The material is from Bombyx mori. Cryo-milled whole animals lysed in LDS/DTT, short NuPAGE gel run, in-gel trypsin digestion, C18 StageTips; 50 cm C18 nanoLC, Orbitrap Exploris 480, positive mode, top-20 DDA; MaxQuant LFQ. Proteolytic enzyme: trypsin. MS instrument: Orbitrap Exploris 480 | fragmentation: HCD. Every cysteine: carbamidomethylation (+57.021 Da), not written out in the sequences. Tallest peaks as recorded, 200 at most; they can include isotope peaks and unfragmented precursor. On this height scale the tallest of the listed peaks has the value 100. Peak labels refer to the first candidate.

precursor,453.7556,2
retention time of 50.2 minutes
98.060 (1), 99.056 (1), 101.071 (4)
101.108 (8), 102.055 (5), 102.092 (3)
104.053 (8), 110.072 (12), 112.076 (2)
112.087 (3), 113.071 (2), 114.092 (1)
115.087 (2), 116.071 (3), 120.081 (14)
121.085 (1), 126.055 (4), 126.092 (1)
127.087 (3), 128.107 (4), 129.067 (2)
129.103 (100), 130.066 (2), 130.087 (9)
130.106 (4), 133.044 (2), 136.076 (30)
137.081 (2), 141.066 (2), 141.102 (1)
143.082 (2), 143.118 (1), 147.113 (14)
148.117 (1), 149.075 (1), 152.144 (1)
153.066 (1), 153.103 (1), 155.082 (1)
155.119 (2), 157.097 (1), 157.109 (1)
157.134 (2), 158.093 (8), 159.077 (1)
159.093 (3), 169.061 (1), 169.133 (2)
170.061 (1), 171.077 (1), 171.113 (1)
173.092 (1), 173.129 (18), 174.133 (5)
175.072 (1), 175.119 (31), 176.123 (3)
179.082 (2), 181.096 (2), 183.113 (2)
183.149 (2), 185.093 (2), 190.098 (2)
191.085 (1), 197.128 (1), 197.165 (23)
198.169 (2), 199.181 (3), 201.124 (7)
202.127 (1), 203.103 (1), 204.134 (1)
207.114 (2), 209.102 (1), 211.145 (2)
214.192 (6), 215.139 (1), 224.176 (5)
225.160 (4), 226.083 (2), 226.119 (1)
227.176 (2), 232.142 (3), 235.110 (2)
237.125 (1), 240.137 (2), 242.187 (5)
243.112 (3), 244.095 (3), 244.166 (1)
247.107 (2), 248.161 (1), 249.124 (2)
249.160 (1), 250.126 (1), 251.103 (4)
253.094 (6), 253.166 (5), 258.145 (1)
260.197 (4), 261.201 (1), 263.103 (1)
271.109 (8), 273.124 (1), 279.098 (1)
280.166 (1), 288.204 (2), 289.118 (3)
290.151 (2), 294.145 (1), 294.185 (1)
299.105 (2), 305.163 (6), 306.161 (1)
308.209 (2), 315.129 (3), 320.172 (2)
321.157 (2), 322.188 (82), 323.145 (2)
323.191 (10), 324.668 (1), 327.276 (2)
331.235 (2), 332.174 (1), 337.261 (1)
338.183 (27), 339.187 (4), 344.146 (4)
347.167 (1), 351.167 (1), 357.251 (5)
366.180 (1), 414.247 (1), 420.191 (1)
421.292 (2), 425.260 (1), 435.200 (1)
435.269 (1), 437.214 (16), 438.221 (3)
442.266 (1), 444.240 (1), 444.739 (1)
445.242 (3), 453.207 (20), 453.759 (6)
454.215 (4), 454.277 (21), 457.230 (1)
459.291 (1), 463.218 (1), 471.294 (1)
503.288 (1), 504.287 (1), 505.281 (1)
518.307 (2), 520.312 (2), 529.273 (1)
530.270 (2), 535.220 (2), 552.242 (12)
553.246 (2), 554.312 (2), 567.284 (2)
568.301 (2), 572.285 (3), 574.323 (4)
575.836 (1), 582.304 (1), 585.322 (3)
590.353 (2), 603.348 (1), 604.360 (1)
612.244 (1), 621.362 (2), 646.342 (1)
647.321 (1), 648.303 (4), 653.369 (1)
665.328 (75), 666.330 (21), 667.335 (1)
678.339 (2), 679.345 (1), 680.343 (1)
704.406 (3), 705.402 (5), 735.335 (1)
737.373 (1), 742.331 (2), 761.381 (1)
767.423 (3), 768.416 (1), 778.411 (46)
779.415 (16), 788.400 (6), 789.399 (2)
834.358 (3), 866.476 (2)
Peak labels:
175.119	y1
322.188	y2
437.214	y3
552.242	y4
665.328	y5
778.411	y6
242.187	b2
585.322	b5
157.109	y1-H2O
158.093	y1-NH3
305.163	y2-NH3
420.191	y3-NH3
535.220	y4-NH3
647.321	y5-H2O
648.303	y5-NH3
761.381	y6-NH3
224.176	b2-H2O
225.160	b2-NH3
337.261	b3-H2O
568.301	b5-NH3
101.108	a1
214.192	a2
327.276	a3
445.242	p-NH3++
453.759	p++
199.181	int IL-CO
227.176	int IL
235.110	int DF-CO
263.103	int DF
344.146	int LDD
457.230	int ILDD
112.087	immonium R-NH3
120.081	immonium F
121.085	immonium F 13C
176.123	y1 13C
323.191	y2 13C
438.221	y3 13C
553.246	y4 13C
666.330	y5 13C
667.335	y5 13C2
779.415	y6 13C
Proposed peptide: KILDDFR
Certainty: 99%
Runners-up: none close
Modified residues: none
Elemental formula: C41H67N11O12
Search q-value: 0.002
Precursor neutral mass: 905.497 Da